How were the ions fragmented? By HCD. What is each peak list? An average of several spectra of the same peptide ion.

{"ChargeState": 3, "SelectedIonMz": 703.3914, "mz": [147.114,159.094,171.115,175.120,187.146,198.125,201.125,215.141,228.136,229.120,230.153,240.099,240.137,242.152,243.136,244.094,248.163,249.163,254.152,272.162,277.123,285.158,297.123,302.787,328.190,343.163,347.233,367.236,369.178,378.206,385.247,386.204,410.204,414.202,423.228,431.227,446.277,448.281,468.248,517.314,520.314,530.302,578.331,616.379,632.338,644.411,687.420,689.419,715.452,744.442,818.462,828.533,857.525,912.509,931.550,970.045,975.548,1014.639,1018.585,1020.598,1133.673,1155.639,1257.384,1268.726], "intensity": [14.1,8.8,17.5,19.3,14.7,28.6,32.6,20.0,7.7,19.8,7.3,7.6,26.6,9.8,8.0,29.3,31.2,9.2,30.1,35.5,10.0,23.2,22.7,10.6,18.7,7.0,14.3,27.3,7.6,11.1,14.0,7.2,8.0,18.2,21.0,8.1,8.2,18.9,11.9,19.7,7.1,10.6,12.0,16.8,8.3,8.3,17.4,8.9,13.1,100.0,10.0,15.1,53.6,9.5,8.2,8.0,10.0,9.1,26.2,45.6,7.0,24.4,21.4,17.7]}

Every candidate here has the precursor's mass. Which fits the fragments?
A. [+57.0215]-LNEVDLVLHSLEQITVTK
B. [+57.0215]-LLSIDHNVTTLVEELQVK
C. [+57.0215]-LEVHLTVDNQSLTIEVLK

[+57.0215]-LNEVDLVLHSLEQITVTK, choice A. A count of matched b and y ions gives 15 for A, 3 for B and 2 for C.

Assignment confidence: 99%
What each peak is:
- 147.114: y1
- 248.163: y2
- 347.233: y3
- 448.281: y4
- 689.419: y6
- 818.462: y7
- 931.550: y8
- 1018.585: y9
- 1155.639: y10
- 578.331: y10++
- 1268.726: y11
- 912.509: y16++
- 171.115: b1
- 285.158: b2
- 414.202: b3
- 230.153: y2-H2O
- 386.204: a3
- 328.190: int(VDL)
- 343.163: int(NEV)
- 249.163: y2 13C